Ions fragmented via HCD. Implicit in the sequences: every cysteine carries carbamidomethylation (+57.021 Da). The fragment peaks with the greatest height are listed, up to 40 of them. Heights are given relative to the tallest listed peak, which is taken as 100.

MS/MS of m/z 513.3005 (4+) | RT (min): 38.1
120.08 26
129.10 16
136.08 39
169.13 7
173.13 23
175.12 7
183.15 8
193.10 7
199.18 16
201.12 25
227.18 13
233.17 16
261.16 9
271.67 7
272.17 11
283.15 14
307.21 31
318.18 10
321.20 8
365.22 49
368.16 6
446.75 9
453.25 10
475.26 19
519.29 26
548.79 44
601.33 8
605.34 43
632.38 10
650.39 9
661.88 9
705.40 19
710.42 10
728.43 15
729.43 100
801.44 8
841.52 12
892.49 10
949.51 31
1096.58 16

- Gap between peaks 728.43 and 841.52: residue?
  Taking the difference yields 113.09, in agreement with leucine or isoleucine (L/I), residue mass 113.08.

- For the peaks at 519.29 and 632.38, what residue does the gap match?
  The difference is 113.09, which corresponds to leucine or isoleucine (L/I), residue mass 113.08.

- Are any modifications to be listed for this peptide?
  No reportable modification.

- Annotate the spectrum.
  imm F	120.08
b2²⁺	129.10
imm Y	136.08
int(SI-CO)	173.13
int(IL-CO)	199.18
int(SI)	201.12
int(IL)	227.18
int(LF-CO)	233.17
int(LF)	261.16
b5²⁺	271.67
int(LFG)	318.18
b6²⁺	321.20
y6²⁺	365.22
int(FGY)	368.16
y7²⁺	446.75
y8²⁺	475.26
y4	519.29
y9²⁺	548.79
y10²⁺	605.34
y5	632.38
y11²⁺	661.88
y12²⁺	705.40
b7-H2O	710.42
b7	728.43
y6	729.43
b8	841.52
y7	892.49
y8	949.51
y9	1096.58

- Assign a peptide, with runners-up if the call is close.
  KKSTPVSILFGYPLSERK, probability 0.99

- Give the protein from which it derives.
  Ankyrin repeat domain-containing protein 12 (ANKRD12, Q6UB98), residues 118 to 135.

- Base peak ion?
  Peak m/z 729.43 -> y6: the last 6 residues (PLSERK), charge 1+.

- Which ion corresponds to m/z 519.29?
  m/z 519.29 corresponds to y4, i.e. the last 4 residues (SERK), charge 1+.